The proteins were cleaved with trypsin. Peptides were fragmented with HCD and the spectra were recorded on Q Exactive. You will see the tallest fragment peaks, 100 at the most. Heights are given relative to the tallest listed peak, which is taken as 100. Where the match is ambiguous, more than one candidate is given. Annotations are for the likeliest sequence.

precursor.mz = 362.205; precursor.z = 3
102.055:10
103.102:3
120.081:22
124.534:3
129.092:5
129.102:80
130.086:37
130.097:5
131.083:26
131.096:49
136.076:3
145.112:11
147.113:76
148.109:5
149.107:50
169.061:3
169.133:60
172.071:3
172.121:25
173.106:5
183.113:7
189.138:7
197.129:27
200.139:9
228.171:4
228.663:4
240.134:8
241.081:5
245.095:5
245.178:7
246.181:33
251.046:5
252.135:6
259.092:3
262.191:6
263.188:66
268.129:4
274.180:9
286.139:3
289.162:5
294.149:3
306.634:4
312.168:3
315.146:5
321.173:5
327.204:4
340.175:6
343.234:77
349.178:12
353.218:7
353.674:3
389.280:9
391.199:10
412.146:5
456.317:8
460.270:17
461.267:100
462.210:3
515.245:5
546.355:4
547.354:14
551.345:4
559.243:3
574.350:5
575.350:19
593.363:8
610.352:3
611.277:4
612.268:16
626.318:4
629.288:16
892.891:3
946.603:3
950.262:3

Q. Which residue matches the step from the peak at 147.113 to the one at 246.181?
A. Delta = 99.068; match: valine (V) (residue mass 99.068).

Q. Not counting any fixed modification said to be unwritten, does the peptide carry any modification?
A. No modifications to list.

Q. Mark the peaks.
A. {"y1": 147.113, "y2": 246.181, "y3": 343.234, "y3++": 172.121, "y4": 456.317, "y4++": 228.663, "b2": 200.139, "b5": 515.245, "b6": 629.288, "b6++": 315.146, "y1-H2O": 129.102, "y1-NH3": 130.086, "y2-H2O": 228.171, "y6-NH3": 610.352, "b2-NH3": 183.113, "b6-H2O": 611.277, "b6-NH3": 612.268, "b6-NH3++": 306.634, "immonium E": 102.055}

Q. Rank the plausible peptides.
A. AKEEGNLPVK (0.99)